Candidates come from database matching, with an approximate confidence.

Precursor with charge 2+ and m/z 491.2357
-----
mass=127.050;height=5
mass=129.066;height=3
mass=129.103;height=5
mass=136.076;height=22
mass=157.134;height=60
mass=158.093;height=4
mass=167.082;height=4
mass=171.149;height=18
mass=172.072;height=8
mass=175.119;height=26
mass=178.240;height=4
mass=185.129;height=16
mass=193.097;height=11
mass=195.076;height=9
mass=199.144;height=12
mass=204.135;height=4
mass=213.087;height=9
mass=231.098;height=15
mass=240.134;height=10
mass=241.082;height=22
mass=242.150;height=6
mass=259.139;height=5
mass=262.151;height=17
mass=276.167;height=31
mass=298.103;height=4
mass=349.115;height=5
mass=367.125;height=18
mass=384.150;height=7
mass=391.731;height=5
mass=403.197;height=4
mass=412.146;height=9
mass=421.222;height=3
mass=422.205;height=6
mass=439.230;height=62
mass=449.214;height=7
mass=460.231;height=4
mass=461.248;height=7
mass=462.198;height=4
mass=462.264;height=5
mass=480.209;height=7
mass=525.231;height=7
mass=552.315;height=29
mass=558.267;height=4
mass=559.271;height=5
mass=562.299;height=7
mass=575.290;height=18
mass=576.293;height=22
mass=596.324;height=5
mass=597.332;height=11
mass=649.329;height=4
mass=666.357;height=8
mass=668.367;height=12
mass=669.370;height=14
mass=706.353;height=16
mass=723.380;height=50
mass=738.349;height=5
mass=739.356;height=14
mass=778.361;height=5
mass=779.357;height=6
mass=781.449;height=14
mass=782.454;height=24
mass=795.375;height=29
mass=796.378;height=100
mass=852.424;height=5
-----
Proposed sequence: EEGNIYTR - 0.99
Modified residues: none
Precursor error: +0.5 ppm
Matched intensity: 37%
Bond coverage: 7 of 7
Stretches of unproven order: none
Identified fragments:
- 136.076: Imm-Y
- 158.093: y(1)-NH3
- 175.119: y(1)
- 231.098: a(2)
- 241.082: b(2)-H2O
- 259.139: y(2)-NH3
- 276.167: y(2)
- 298.103: b(3)-H2O
- 412.146: b(4)-H2O
- 421.222: y(3)-H2O
- 422.205: y(3)-NH3
- 439.230: y(3)
- 525.231: b(5)-H2O
- 552.315: y(4)
- 649.329: y(5)-NH3
- 666.357: y(5)
- 706.353: y(6)-NH3
- 723.380: y(6)
- 852.424: y(7)
Likely co-fragmented peptide: ALGYNTNAR/2 at m/z 490.25, with b(2) 185.129, b(3) 242.150, y(4) 461.248, y(5) 575.290, y(6) 738.349, y(7) 795.375

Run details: The sample derives from Moorella thermoacetica ATCC 39073. The sample: strain: ATCC 39073. Digest: trypsin. Acquired on Orbitrap Fusion Lumos with HCD.